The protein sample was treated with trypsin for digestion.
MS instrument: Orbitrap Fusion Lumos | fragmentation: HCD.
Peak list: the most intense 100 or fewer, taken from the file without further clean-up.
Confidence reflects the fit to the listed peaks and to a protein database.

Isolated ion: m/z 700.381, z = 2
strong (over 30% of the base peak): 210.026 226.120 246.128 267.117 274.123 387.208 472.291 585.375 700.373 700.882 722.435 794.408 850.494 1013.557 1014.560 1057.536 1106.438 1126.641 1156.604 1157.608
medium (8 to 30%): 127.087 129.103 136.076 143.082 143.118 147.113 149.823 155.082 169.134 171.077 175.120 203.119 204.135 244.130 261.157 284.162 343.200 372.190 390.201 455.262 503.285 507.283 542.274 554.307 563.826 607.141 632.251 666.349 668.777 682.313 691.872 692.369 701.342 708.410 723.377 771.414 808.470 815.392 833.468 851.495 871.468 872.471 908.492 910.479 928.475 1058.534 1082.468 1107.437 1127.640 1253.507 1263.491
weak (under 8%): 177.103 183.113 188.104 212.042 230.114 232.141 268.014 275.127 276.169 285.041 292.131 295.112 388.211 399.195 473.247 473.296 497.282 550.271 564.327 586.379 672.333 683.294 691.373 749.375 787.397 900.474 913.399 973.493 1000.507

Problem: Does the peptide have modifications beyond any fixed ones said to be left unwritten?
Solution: Yes, the peptide carries carbamidomethylation on C1.

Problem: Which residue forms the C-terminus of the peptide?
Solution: That is arginine (R).

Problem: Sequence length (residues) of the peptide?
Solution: Length: 11 residues.

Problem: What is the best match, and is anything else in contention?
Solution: C[Carbamidomethyl]LLYQHLPVTR - very high, 99%

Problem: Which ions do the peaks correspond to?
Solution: 136.08 = Imm-Y; 175.12 = y1; 246.13 = a2; 274.12 = b2; 275.13 = b2 13C; 276.17 = y2; 292.13 = internal-YQ; 387.21 = b3; 388.21 = b3 13C; 399.20 = b6-H2O^2; 455.26 = y4-NH3; 472.29 = y4; 473.30 = y4 13C; 507.28 = y8^2; 542.27 = internal-LYQH; 550.27 = b4; 563.83 = y9^2; 564.33 = y9^2 13C; 585.38 = y5; 586.38 = y5 13C; 691.37 = precursor-H2O^2; 691.87 = precursor-NH3^2; 692.37 = precursor-NH3^2 13C; 722.44 = y6; 787.40 = a6; 815.39 = b6; 833.47 = y7-NH3; 850.49 = y7; 851.50 = y7 13C; 928.48 = b7; 1013.56 = y8; 1014.56 = y8 13C; 1126.64 = y9; 1127.64 = y9 13C

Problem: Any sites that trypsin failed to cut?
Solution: Count: 0.